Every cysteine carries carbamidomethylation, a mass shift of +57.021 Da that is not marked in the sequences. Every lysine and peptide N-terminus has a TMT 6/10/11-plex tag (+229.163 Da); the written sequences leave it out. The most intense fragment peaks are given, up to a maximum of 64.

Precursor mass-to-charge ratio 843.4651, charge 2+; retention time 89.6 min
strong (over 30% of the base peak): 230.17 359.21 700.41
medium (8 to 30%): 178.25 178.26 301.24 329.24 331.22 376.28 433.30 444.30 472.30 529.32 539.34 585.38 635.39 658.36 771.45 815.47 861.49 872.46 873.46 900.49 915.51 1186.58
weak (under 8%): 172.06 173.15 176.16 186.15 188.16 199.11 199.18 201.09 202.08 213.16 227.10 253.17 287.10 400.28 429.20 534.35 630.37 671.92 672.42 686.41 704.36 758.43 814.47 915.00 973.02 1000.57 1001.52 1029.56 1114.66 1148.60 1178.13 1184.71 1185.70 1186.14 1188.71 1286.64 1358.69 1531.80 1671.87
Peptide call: VAEEVDQFYK
Certainty: 0.99
PTMs: only the fixed ones
Molecular formula: C72[13C]8H122N14[15N]2O23
Monoisotopic mass: 1684.9078 Da
Precursor error: +4.7 ppm
Matched intensity: 31%
Bonds covered: 8 of 9
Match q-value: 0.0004
Residues the ladder does not order: V5-D6
Peak annotations: whole tag at 230.17, a1 at 301.24, b1 at 329.24, y1 at 376.28, b2 at 400.28, b3 at 529.32, y2 at 539.34, a4 at 630.37, b4 at 658.36, y3 at 686.41, y4 at 814.47, b6 at 872.46, y8 at 1286.64

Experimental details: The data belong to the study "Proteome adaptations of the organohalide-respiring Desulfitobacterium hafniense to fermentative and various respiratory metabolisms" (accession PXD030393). The biological material was derived from Desulfitobacterium hafniense DCB-2. Experimental condition: strain: DCB-2; material: cells; extract: OFF-Gel peptide fraction; fraction: 01. Enzymatic digestion was performed using trypsin. Data were collected with HCD fragmentation on Orbitrap Fusion Lumos.